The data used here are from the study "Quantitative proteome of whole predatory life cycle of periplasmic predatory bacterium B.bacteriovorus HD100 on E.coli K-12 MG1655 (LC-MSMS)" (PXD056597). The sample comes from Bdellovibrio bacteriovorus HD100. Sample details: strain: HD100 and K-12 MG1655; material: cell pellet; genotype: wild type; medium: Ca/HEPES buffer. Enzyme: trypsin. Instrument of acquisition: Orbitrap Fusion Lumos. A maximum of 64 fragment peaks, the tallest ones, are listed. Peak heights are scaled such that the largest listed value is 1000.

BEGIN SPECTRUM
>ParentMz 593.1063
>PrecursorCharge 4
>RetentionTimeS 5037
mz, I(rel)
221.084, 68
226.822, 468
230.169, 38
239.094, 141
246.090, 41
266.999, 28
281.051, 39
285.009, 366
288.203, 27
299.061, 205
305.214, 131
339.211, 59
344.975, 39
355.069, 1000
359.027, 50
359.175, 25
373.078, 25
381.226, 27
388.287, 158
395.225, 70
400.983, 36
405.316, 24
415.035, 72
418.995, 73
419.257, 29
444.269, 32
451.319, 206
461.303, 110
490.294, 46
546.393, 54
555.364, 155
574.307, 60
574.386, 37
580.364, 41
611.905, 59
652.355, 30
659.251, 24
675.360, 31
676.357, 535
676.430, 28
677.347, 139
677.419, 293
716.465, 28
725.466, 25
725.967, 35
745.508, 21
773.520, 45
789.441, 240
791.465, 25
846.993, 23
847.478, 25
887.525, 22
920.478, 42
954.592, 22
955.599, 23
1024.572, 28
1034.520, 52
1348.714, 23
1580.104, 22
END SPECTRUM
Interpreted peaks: 305.214 is cleaved tag, 339.211 is y3++, 359.175 is internal-IMN, 419.257 is b1, 451.319 is y1, 490.294 is b2, 555.364 is y4++, 580.364 is y2, 611.905 is y5++, 676.357 is b4, 677.419 is y3, 716.465 is y7-H2O++, 725.466 is y7++, 725.967 is y7++ isotope, 773.520 is internal-NLLK[TMTpro], 789.441 is b5, 846.993 is b10++, 920.478 is b6, 1034.520 is b7
First choice: [TMTpro]-NAADIMNLLK[TMTpro]PEK[TMTpro] [99%]
Modifications: a TMTpro tag on the N-terminus, a TMTpro tag on K10 and a TMTpro tag on K13; Formula: C87[13C]21H184N20[15N]6O29S; Mass error: -0.4 ppm; Explained intensity: 36%; Cleavages seen: 11 of 12; Protein match: Magnesium transporter MgtE intracellular domain-containing protein (Bd3399, Q6MHY5); Neutral mass: 2368.396 Da